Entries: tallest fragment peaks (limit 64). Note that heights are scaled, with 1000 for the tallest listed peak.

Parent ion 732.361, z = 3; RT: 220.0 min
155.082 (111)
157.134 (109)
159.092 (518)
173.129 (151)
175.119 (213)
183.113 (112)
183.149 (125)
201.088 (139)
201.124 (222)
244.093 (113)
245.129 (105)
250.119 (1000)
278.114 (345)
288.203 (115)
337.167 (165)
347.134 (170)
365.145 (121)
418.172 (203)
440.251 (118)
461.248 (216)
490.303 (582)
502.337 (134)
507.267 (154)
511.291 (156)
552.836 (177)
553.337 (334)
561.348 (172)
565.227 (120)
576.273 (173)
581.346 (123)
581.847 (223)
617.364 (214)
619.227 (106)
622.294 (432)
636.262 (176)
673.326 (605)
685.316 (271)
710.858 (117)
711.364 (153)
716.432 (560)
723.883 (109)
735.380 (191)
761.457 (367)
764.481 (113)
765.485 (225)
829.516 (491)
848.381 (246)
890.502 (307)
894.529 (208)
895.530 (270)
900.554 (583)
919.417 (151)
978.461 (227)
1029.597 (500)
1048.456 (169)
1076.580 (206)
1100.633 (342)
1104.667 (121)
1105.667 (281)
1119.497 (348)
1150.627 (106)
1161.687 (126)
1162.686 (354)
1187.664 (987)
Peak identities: y4 (490.303), y7 +SLA (761.457), y8 +E (890.502), y9 +W (1076.580), b6 (685.316), b7 +Y (848.381), b8 +A (919.417), b9 +E (1048.456), b10 +A (1119.497), W immonium (159.092)
Sequence: K[Carbamidomethyl]DDPTAYAEAWESLAPFVK
Confidence in the match: 45%
Could also be: KD[Carbamidomethyl]DPTAYAEAWESLAPFVK [10%]; KDD[Carbamidomethyl]PTAYAEAWESLAPFVK [10%]
Positional isomers that this scan does not fully resolve.

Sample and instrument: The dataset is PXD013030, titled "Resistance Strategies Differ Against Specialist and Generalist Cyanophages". Sample details: organism: Synechococcus; treatment: cyanophage infection. Cleaved with trypsin. Fragmentation was carried out by HCD, with Q Exactive as the instrument.